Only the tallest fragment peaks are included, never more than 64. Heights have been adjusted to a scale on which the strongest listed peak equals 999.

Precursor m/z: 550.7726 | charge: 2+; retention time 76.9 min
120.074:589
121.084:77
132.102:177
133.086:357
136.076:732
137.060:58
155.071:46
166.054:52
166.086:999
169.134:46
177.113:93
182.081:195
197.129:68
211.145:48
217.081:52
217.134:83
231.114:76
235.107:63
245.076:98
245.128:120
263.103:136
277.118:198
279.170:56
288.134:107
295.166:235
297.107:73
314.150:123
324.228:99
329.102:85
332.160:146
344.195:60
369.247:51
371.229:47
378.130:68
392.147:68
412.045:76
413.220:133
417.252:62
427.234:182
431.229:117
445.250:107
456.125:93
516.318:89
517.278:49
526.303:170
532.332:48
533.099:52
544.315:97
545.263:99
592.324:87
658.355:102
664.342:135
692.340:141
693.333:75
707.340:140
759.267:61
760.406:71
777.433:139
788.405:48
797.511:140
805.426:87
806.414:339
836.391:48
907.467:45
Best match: VPFSIFDEF [0.99]
Modifications: none | Theoretical neutral mass: 1099.5226 Da | Precursor error: +7.3 ppm | Share of listed intensity explained: 33% | Bond coverage: 6 of 8 | Protein match: Mitotic checkpoint serine/threonine-protein kinase BUB1 beta (BUB1B, O60566) | Residues: 526-534
Labelled peaks:
ion	m/z
y1	166.09
b2	197.13
b3	344.20
b4	431.23
b5	544.32
b7	806.41
y2-H2O	277.12
y3-H2O	392.15
b4-H2O	413.22
b5-H2O	526.30
b7-H2O	788.41
a2	169.13
a5	516.32
int PFS-H2O	314.15
int PFS	332.16
int PFSIFD	707.34

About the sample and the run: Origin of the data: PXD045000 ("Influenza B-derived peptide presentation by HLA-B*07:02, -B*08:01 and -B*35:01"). Sample origin: Homo sapiens. The study identifies influenza B virus peptides presented by HLA-B*07:02, -B*08:01 and -B*35:01, using C1R B-lymphoblastoid cells transfected with each allele, infected with influenza B or left uninfected, and profiling HLA class I immunopeptidomes. This deposit holds the uninfected C1R.B*07:02 and C1R.B*35:01 samples, each split into 9 peptide fraction pools. Conditions of this sample: strain: C1R.B*35:01; material: B-lymphoblastoid cells; genotype: transfected with HLA-B*35:01; treatment: uninfected; extract: HLA class I peptides immunopurified with W6/32 antibody; fraction: pool 6. No digest: the peptides were measured without adding a protease. MS/MS acquired on Q Exactive.